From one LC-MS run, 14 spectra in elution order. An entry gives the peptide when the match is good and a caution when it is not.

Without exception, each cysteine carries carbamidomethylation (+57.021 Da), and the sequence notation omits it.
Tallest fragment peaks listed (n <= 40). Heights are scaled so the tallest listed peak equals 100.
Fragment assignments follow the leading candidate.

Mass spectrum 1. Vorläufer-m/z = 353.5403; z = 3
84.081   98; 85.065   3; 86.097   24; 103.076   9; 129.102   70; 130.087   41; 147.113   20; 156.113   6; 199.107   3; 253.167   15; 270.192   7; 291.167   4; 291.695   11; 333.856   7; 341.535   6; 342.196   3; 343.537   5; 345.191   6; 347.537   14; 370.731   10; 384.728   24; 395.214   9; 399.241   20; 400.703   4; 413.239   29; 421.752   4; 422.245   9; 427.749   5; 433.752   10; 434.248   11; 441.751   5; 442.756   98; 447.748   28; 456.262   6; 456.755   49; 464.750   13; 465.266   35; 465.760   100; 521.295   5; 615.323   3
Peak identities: K-NH3 immonium 84.081; L/I immonium 86.097; y1-H2O 129.102; y1-NH3 130.087; y1 147.113; b2-NH3 253.167; b2 270.192; y3 291.167; b5^2+ 291.695; prec-H2O^3+ 347.537; b7^2+ 384.728; y8^2+ 395.214; b8^2+ 413.239; b9-H2O^2+ 447.748; b9^2+ 456.755; y9-NH3^2+ 464.750; y6-H2O 615.323
Candidate: IRVGRGEGSK [firm]
Calculated mass: 1057.5992 Da
Residues whose order the peaks leave open: I1-R2, V3-R5, G6-E7

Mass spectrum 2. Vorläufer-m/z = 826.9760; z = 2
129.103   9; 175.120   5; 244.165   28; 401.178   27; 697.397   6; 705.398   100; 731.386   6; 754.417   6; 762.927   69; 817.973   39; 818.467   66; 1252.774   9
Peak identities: y1-H2O 129.103; y2 244.165; b3 401.178; b12^2+ 705.398; prec-H2O^2+ 817.973; prec-NH3^2+ 818.467; y11 1252.774
Candidate: REDVERGQVIVKPK [tentative]

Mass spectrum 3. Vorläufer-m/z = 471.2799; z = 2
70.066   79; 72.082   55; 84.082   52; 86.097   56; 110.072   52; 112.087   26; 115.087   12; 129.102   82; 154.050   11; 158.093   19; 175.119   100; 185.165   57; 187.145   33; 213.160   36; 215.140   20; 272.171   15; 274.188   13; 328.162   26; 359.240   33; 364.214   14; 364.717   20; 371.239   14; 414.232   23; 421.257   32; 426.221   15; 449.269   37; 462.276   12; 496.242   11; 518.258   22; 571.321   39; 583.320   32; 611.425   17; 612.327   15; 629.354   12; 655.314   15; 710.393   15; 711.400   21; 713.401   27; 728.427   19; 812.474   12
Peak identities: P immonium 70.066; L/I immonium 86.097; R-NH3 immonium 112.087; y1-NH3 158.093; y1 175.119; a2 187.145; b2 215.140; y3 359.240; y6^2+ 364.214; b3 371.239; prec-H2O^2+ 462.276; y5 571.321; b5 583.320; y6-NH3 710.393
Candidate: TLRPDLAR [firm]
Calculated mass: 940.5454 Da
Residues whose order the peaks leave open: T1-L2, P4-D5, L6-A7

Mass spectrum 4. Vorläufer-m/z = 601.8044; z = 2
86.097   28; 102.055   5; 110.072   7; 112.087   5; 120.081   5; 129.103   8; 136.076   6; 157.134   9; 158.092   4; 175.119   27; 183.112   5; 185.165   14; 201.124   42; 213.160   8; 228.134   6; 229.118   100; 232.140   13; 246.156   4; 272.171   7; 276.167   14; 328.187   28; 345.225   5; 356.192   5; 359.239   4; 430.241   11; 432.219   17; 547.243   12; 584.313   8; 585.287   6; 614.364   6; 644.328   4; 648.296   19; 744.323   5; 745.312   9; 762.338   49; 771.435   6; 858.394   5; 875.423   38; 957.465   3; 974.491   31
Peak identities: L/I immonium 86.097; E immonium 102.055; R-NH3 immonium 112.087; y1-NH3 158.092; y1 175.119; internal VL-CO 185.165; a2 201.124; internal VL 213.160; internal LN 228.134; b2 229.118; y2 232.140; b3 328.187; y4 432.219; y5 547.243; y6 648.296; y7-H2O 744.323; y7-NH3 745.312; y7 762.338; y8-NH3 858.394; y8 875.423; y9-NH3 957.465; y9 974.491
Candidate: VEVLNTDAEGR [firm]
Calculated mass: 1201.5939 Da
Residues whose order the peaks leave open: V1-E2, A8-E9

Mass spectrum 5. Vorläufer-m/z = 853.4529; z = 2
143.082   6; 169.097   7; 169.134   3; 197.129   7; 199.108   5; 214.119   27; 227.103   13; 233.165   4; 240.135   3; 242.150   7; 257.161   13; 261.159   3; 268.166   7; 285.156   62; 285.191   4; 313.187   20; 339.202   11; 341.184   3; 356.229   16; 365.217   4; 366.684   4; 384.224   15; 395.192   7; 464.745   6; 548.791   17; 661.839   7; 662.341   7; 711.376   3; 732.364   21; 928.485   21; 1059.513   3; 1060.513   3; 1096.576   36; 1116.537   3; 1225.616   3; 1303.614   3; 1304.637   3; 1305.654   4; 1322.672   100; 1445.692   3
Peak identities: b2 143.082; internal PA 169.097; internal VP-CO 169.134; internal VP 197.129; internal PE-CO 199.108; b3 214.119; internal PE 227.103; internal AAV 242.150; a4 257.161; internal AVP 268.166; b4 285.156; internal AAAV 313.187; internal AAVP 339.202; a5 356.229; internal PAPV 365.217; b5 384.224; internal PEPA 395.192; y10^2+ 464.745; y12^2+ 548.791; y14^2+ 661.839; y14^2+ M+1 662.341; y15^2+ 711.376; y8 732.364; y10 928.485; y12 1096.576; y13 1225.616; y14-NH3 1305.654; y14 1322.672
Candidate: AAAAVPEPAPVPATSGGRS [good]
Calculated mass: 1704.8795 Da
Residues whose order the peaks leave open: P8-A9, P10-V11, P12-S19

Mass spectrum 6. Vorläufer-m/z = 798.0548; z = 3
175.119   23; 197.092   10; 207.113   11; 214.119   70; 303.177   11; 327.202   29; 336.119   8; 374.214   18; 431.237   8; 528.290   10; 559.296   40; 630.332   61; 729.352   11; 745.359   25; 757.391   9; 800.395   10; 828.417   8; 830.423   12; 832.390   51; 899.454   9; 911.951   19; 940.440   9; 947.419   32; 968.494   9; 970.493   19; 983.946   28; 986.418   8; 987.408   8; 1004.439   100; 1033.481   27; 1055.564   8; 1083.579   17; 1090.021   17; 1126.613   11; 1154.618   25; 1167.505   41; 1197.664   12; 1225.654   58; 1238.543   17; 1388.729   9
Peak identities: y1 175.119; b2-NH3 197.092; b2 214.119; y2 303.177; b3 327.202; internal YGD 336.119; y3 374.214; y5 559.296; y6 630.332; y7 745.359; y8 832.390; y9 947.419; b9 970.493; y19^2+ 983.946; y10-NH3 987.408; y10 1004.439; y20^2+ 1033.481; b10 1083.579; y21^2+ 1090.021; b11 1154.618; y11 1167.505; a12 1197.664; b12 1225.654; y12 1238.543; b13 1388.729
Candidate: VNIVSGRDELAAYGDSDAGQAQR [firm]
Calculated mass: 2391.1415 Da
Residues whose order the peaks leave open: V1-N2, S5-E9, G19-Q20

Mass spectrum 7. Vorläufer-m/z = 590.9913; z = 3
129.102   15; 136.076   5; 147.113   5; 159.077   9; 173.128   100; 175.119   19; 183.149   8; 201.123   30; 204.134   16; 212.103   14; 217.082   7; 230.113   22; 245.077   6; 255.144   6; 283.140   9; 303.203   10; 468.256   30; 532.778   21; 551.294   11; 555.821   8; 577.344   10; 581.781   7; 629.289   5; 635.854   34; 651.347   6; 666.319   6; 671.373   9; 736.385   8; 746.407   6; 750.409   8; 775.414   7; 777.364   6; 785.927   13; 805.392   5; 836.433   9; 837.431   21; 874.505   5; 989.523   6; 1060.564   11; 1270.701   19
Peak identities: y1-H2O 129.102; y1 147.113; internal GT 159.077; a2 173.128; b2 201.123; y2 204.134; internal AGT-H2O 212.103; internal TD 217.082; internal AGT 230.113; y3 303.203; y12^2+ 635.854; y13^2+ 671.373; y7 746.407; y15^2+ 750.409; b16-H2O^2+ 775.414; y16^2+ 785.927; y8 874.505; y9 989.523; y10 1060.564; y12 1270.701
Candidate: SLAGTAPIADKLNTDVGK [firm]
Calculated mass: 1769.9523 Da
Residues whose order the peaks leave open: S1-L2, G4-T5, P7-I8, L12-D15

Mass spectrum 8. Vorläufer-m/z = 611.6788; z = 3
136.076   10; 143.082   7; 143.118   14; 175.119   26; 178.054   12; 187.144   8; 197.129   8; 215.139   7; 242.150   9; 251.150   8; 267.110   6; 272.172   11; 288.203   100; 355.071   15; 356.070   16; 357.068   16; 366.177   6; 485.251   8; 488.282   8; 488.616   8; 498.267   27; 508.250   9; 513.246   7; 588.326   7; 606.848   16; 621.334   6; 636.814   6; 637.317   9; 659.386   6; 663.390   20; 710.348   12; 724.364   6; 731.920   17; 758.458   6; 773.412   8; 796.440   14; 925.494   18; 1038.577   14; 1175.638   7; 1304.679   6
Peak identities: b2 143.082; y1 175.119; b3 242.150; internal HL 251.150; internal EH 267.110; y2 288.203; internal VEH 366.177; b10^2+ 488.282; b5 508.250; y11^2+ 606.848; b6 621.334; y12^2+ 663.390; y13^2+ 731.920; b15^2+ 773.412; y14^2+ 796.440
Candidate: AAVEHLALAVAMRPDIR [firm]
Calculated mass: 1832.0091 Da
Residues whose order the peaks leave open: A7-V10, A11-D15

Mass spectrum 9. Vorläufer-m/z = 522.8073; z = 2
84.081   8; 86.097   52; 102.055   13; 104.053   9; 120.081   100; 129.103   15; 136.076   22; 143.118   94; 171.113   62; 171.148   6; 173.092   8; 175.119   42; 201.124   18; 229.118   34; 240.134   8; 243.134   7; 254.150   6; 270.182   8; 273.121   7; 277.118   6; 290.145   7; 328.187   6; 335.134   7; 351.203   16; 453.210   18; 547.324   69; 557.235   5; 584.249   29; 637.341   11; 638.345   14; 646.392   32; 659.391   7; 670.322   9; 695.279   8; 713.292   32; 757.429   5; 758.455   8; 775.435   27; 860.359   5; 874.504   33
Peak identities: K-NH3 immonium 84.081; E immonium 102.055; F immonium 120.081; y1-H2O 129.103; a2 143.118; b2 171.113; internal VE-CO 201.124; internal VE 229.118; internal PVG 254.150; b3 270.182; internal VVE 328.187; y3 351.203; y5 547.324; y6 646.392; y7-H2O 757.429; y7 775.435; y8 874.504
Candidate: AVVEVPVGFK [firm]
Calculated mass: 1043.6015 Da
Residues whose order the peaks leave open: A1-V2, P6-V7, G8-K10

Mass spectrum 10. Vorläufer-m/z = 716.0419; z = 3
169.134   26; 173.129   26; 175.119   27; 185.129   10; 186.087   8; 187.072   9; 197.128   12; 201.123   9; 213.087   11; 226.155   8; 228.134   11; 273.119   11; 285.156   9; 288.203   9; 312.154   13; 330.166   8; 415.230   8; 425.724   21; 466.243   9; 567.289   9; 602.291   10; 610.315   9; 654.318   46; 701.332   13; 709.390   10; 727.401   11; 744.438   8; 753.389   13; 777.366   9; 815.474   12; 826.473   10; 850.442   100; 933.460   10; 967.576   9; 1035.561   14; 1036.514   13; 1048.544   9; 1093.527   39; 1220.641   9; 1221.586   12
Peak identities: internal PV-CO 169.134; internal TV-CO 173.129; y1 175.119; internal QG 186.087; internal GE 187.072; internal PV 197.128; internal TV 201.123; b2-H2O 213.087; internal VQ 228.134; internal QGV 285.156; b3-H2O 312.154; b3 330.166; y8^2+ 425.724; y4 466.243; y5 567.289; y12-H2O^2+ 602.291; b6-H2O 610.315; y6 654.318; b7-H2O 709.390; b7 727.401; y7 753.389; b8 826.473; y8 850.442; y10 1036.514; y11 1093.527; y12 1221.586
Candidate: ETVIQGVVVQGGEPVSTGYAR [firm]
Calculated mass: 2145.1066 Da
Residues whose order the peaks leave open: E1-V3, I4-V7, G12-E13, G18-A20

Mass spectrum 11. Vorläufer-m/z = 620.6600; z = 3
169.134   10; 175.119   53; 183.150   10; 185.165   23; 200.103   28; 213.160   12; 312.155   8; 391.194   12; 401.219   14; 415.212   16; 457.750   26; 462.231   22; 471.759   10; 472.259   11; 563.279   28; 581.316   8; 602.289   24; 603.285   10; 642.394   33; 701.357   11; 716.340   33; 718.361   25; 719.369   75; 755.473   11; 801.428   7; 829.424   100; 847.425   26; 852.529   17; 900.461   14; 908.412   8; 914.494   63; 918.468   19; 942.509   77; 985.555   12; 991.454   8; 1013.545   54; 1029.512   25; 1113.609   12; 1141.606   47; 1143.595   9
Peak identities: y1 175.119; internal AQ 200.103; y3 391.194; b7^2+ 415.212; y4 462.231; b8^2+ 471.759; b8^2+ M+1 472.259; y5 563.279; y6-H2O 602.289; y7-H2O 701.357; b6 716.340; y7 719.369; a7 801.428; b7 829.424; y8 847.425; y9-H2O 900.461; y9 918.468; b8 942.509; a9 985.555; b9 1013.545; a10 1113.609; b10 1141.606
Candidate: AMLRDELLAQVGTATDR [firm]
Calculated mass: 1858.9571 Da
Residues whose order the peaks leave open: A1-E6, V11-G12, T15-D16
Another precursor seems to contribute: LEGHADGVETPLGVLPTR, 3+, precursor 621.00. Ions: y6 642.394; y7 755.473; y8 852.529; b9 908.412

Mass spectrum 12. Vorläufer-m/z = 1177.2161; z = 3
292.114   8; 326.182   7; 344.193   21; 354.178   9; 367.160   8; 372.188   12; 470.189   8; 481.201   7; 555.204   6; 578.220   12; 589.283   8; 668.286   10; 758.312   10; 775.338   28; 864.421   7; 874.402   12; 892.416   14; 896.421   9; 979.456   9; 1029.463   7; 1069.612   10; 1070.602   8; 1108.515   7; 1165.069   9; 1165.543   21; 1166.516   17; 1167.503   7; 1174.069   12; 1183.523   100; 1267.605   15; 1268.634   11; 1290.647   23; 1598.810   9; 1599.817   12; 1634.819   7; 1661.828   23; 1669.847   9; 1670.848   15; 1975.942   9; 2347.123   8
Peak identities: y3 292.114; a5 344.193; b5-H2O 354.178; internal PGPD 367.160; b5 372.188; internal PDEQ 470.189; internal PGPDN 481.201; y6 589.283; y11 1029.463; b23-H2O^2+ 1108.515; b24-H2O^2+ 1165.069; b24-NH3^2+ 1165.543; b24^2+ 1174.069; y13 1183.523; b13 1267.605; b17 1661.828; b24 2347.123
Candidate: GGSGLPDEQAAQRPSPIPDDTGSIPGPDNGGPTVSAD [tentative]

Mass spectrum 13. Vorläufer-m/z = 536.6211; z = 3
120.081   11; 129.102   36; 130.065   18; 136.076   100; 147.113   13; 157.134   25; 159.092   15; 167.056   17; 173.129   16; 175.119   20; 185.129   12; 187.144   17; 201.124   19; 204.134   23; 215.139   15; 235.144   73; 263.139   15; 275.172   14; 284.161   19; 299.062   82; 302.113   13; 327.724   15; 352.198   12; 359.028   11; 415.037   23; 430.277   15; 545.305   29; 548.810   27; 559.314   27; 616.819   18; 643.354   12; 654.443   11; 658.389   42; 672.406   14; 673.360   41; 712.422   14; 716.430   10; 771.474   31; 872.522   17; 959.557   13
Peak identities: y1-H2O 129.102; Y immonium 136.076; y1 147.113; y2 204.134; a2 235.144; b2 263.139; y3 275.172; y11^2+ 616.819; y12^2+ 673.360
Candidate: YVIDEAERLMLAGK [good]
Calculated mass: 1606.8389 Da
Residues whose order the peaks leave open: Y1-V2, D4-L11

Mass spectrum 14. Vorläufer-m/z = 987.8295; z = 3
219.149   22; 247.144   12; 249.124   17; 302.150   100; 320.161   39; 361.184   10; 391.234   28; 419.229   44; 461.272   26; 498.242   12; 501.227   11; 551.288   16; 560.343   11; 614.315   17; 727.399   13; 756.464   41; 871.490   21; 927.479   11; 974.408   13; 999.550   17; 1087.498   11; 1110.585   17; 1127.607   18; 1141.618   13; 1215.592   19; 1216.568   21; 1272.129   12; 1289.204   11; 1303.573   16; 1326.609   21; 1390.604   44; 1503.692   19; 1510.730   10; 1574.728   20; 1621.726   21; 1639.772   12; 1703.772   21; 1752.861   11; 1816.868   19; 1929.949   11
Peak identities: internal FV-CO 219.149; internal FV 247.144; internal TF 249.124; b3-H2O 302.150; b3 320.161; y3 361.184; a4 391.234; b4 419.229; y4 498.242; y8 974.408; y9 1087.498; b11-H2O 1127.607; y22^2+ 1215.592; y23^2+ 1272.129; y11 1303.573; y12-CH4SO 1326.609; y12 1390.604; y13 1503.692; y14-CH4SO 1510.730; y14 1574.728; y15-CH4SO 1639.772; y15 1703.772; y16-CH4SO 1752.861; y16 1816.868; y17 1929.949
Candidate: ATFVIGTDQVIIEAISSELNM(ox)NTHADR [firm]
Calculated mass: 2960.4550 Da
Residues whose order the peaks leave open: A1-F3, G6-V10, S17-E18, N20-T23, A25-R27

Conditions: Taxonomy: Frankia alni ACN14a. Enzyme: trypsin. Tandem mass spectra were obtained on Q Exactive.